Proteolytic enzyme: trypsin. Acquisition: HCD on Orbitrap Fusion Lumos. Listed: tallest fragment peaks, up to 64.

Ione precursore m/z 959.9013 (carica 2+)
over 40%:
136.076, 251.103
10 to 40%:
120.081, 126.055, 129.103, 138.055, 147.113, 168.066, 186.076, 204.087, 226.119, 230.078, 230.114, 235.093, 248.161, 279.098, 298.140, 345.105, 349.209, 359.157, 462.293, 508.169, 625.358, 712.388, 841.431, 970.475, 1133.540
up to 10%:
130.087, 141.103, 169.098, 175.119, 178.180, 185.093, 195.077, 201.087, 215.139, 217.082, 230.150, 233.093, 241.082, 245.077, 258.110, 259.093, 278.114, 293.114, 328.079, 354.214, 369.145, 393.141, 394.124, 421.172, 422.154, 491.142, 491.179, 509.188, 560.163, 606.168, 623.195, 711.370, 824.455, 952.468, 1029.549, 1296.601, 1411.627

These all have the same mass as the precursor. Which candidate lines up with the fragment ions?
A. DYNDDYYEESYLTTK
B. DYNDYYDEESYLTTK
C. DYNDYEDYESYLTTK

A, sequence DYNDDYYEESYLTTK. Per candidate, the matched b and y ions number 15 for A, 12 for B and 11 for C.

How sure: 99%
Assignments: 251.103: a2; 136.076: imm(Y); 349.209: y3; 1133.540: y9; 345.105: int. NDD; 230.078: int. ND; 712.388: y6; 279.098: b2; 970.475: y8; 462.293: y4; 248.161: y2; 147.113: y1; 841.431: y7; 129.103: y1-H2O; 625.358: y5; 508.169: b4; 1296.601: y10; 393.141: b3; 293.114: int. YE; 217.082: int. ES; 130.087: y1-NH3; 491.142: b4-NH3; 278.114: int. YN; 259.093: int. EE; 394.124: int. DDY; 952.468: y8-H2O; 241.082: int. EE-H2O; 422.154: int. YEE; 606.168: b5-NH3; 215.139: int. LT; 1411.627: y11; 623.195: b5; 230.150: y2-H2O; 509.188: int. YEES